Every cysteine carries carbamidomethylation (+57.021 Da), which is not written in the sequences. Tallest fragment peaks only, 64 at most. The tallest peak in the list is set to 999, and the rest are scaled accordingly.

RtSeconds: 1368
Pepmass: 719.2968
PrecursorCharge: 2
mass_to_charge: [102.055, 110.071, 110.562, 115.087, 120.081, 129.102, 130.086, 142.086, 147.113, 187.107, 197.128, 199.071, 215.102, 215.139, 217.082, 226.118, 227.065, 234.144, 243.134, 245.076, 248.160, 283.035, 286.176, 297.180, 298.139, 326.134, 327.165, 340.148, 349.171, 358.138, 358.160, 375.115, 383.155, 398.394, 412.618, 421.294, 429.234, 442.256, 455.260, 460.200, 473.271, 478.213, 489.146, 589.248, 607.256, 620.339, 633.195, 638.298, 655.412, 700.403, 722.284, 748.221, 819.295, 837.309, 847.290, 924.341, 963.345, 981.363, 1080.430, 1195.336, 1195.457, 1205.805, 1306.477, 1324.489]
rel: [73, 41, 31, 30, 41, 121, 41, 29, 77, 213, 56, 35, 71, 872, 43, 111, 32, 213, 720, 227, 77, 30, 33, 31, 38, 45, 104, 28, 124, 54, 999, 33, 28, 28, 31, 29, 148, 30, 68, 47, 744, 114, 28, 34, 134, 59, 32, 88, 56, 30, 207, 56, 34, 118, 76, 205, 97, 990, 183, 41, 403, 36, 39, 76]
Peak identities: {"147.11": "y1 +K", "234.14": "y2 +S", "349.17": "y3 +D", "478.21": "y4 +E", "607.26": "y5 +E", "722.28": "y6 +D", "837.31": "y7 +D", "924.34": "y8 +S", "981.36": "y9 +G", "1080.43": "y10 +V", "1195.46": "y11 +D", "1324.49": "y12 +E", "243.13": "b2 +IE", "358.16": "b3 +D", "129.10": "y1-H2O", "130.09": "y1-NH3", "460.20": "y4-H2O", "589.25": "y5-H2O", "819.30": "y7-H2O", "963.35": "y9-H2O", "340.15": "b3-H2O", "215.14": "a2", "187.11": "DV-CO internal", "215.10": "DV internal", "217.08": "ED-CO internal", "227.07": "ED-H2O internal", "245.08": "ED internal", "375.12": "GSDD internal", "489.15": "DDEE internal", "102.06": "Imm-E"}
Interpretation: IEDVGSDDEEDSK
Chance of being right: 99%
Formula: C56H88N14O30
Calculated mass: 1436.5791 Da
Mass error: -0.0 ppm
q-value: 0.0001
Measured neutral mass: 1436.579 Da
Residues the ladder does not order: none

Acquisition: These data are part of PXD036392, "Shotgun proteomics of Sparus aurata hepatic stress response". Sampled organism(s): Sparus aurata. Sample details: material: liver; trial: overcrowding; time: 54 days. The peptides come from proteins digested with trypsin. Instrument = Q Exactive.